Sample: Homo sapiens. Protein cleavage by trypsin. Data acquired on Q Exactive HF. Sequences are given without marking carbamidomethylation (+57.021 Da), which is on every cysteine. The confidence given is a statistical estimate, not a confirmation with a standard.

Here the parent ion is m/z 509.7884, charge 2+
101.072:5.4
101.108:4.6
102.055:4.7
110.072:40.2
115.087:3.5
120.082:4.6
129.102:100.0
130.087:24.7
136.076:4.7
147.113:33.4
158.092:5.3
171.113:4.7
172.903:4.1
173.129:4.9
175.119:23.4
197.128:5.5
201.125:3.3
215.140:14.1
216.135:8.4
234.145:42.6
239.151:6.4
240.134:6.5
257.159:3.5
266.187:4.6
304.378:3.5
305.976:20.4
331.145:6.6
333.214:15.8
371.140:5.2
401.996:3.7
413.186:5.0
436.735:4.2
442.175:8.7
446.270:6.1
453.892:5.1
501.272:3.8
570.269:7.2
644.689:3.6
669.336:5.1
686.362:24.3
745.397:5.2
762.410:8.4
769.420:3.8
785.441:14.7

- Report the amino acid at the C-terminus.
  Lysine, written K.

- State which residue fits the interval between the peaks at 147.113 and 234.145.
  With a residue mass of 87.032, serine (S) matches the gap of 87.032.

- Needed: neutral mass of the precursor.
  The expression (m/z − 1.00728) × 2 evaluates to 1017.562 Da.

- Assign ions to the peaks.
  y1 +K = 147.113, y2 +S = 234.145, y3 +V = 333.214, y7 = 762.410, b2 +KQ = 257.159, b6 = 686.362, b7 +V = 785.441, b8++ +S = 436.735, y1-H2O = 129.102, y1-NH3 = 130.087, y2-H2O = 216.135, y7-NH3 = 745.397, b2-H2O = 239.151, b2-NH3 = 240.134, b5-NH3 = 570.269, b6-NH3 = 669.336, a1 = 101.108, precursor-NH3++ = 501.272, internal AV = 171.113, internal QMA = 331.145, imm Q = 101.072

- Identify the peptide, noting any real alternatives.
  KQQMAVVSK
Match confidence: 98%

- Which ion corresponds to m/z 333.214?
  m/z 333.214 is y3: the last 3 residues (VSK), charge 1+.

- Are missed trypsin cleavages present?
  Uncut after K1; total 1.